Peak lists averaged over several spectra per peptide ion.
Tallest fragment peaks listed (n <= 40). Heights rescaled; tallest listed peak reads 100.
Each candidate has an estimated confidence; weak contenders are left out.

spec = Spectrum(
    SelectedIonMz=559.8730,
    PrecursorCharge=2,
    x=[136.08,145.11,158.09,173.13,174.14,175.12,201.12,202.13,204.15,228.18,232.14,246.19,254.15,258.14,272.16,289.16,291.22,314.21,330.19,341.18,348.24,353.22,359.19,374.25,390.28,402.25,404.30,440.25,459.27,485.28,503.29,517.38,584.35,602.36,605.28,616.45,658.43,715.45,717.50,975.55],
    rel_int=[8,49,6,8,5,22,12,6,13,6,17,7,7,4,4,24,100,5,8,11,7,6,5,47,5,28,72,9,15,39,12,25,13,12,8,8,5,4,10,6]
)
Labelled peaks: 291.22 -> y1; 404.30 -> y2; 517.38 -> y3; 616.45 -> y4; 717.50 -> y5; 232.14 -> b1; 289.16 -> b2; 402.25 -> b3; 503.29 -> b4; 602.36 -> b5; 715.45 -> b6; 485.28 -> b4-H2O; 584.35 -> b5-H2O; 204.15 -> a1; 374.25 -> a3; 173.13 -> internal TV-CO; 201.12 -> internal TV; 254.15 -> internal GIT-H2O; 272.16 -> internal GIT; 314.21 -> internal ITV; 145.11 -> tag ion
Possible identities:
  (itraq4)-SGITVILK(itraq4) 99%
Mods: an iTRAQ 4-plex tag on the N-terminus and an iTRAQ 4-plex tag on K8
Calculated monoisotopic mass: 1117.7314 Da
Matched intensity: 77%
Species: Arabidopsis thaliana
Stretches of unproven order: none

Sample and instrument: Sample origin: Arabidopsis thaliana. Peptide fragmentation: HCD.